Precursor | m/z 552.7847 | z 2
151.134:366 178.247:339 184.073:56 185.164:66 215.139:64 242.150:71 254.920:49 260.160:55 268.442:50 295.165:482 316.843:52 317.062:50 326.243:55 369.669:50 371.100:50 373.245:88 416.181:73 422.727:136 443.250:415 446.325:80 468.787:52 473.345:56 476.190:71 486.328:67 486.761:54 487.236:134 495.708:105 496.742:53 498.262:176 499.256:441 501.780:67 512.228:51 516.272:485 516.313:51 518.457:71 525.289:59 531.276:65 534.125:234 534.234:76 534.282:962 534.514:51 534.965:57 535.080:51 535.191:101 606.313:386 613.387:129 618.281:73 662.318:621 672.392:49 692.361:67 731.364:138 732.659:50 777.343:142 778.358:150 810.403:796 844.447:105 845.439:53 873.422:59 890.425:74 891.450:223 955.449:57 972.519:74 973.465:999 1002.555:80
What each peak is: 215.139 -> b2 | 295.165 -> y2 | 443.250 -> b4 | 499.256 -> y4 | 606.313 -> b5 | 662.318 -> y5 | 777.343 -> y6 | 810.403 -> b7 | 890.425 -> y7 | 955.449 -> b8-H2O | 973.465 -> b8
Possible peptides:
1. TLLDYGFYL (99%)
Mods: none
Chemical formula: C55H77N9O15
Mass error: +0.8 ppm
Bonds covered: 6 of 8
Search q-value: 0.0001
Taxon: Homo sapiens
Residues the ladder does not order: T1-L2, G6-F7

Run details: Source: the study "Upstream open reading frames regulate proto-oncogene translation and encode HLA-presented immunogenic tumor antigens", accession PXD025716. The sample was sourced from Homo sapiens. Experimental condition: material: CD34-enriched hematopoietic progenitor cells from mobilized blood; clinical group: benign (no hematological malignancy); extract: HLA class I peptides (W6/32 immunoaffinity); method: nano-LC-MS/MS, Orbitrap Fusion Lumos, CID, positive. A protease was not used on the sample before the peptides were measured. For these spectra the fragmentation method was CID.